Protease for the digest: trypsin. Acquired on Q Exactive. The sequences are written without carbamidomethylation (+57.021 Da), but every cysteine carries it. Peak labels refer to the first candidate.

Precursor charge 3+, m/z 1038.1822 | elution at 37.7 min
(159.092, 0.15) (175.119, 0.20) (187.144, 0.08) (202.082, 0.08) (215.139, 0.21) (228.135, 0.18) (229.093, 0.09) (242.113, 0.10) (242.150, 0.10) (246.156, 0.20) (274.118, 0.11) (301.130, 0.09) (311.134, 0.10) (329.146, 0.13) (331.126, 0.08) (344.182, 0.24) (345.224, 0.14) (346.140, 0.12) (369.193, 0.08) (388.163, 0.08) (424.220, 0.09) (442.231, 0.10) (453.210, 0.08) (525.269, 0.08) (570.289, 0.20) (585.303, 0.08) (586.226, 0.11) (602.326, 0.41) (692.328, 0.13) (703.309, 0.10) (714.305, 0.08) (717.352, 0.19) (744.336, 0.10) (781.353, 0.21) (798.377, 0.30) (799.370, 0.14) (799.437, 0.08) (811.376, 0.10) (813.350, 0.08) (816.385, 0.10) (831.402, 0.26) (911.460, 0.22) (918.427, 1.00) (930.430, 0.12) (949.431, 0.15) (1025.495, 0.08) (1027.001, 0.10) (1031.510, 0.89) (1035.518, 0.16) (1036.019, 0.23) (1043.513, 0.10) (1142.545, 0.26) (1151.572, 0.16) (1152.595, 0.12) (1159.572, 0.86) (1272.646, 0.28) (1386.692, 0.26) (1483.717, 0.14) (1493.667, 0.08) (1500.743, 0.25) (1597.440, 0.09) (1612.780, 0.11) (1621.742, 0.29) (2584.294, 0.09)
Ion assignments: 175.119: y(1) | 246.156: y(2) | 345.224: y(3) | 602.326: y(5) | 717.352: y(6) | 831.402: y(7) | 918.427: y(8) | 1031.510: y(9) | 1159.572: y(10) | 1272.646: y(11) | 1386.692: y(12) | 1500.743: y(13) | 1035.518: y(19)++ | 816.385: b(7) | 1043.513: b(9) | 1612.780: b(15) | 585.303: y(5)-NH3 | 1142.545: y(10)-NH3 | 1483.717: y(13)-NH3 | 1027.001: y(19)-NH3++ | 369.193: b(3)-H2O | 798.377: b(7)-H2O | 799.370: b(7)-NH3 | 1025.495: b(9)-H2O | 202.082: internal NS | 228.135: internal VQ | 229.093: internal NN | 242.113: internal PSG | 242.150: internal LQ | 274.118: internal SW | 301.130: internal WN | 329.146: internal PSGS | 331.126: internal NSE | 388.163: internal SWN | 442.231: internal PSGSL | 570.289: internal PSGSLQ | 159.092: imm. W | 1036.019: y(19)++ M+1
Proposed peptides:
  ISWNSEVQVPSGSLQNNIQLSNDQEVAR (99%)
Elemental formula: C131H210N40O48 | Monoisotopic mass: 3111.5221 Da | Matched intensity: 71% | Cleavages seen: 14 of 27 | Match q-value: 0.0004 | Residues the ladder does not order: I1-V7, Q8-V9, P10-Q15, Q24-E25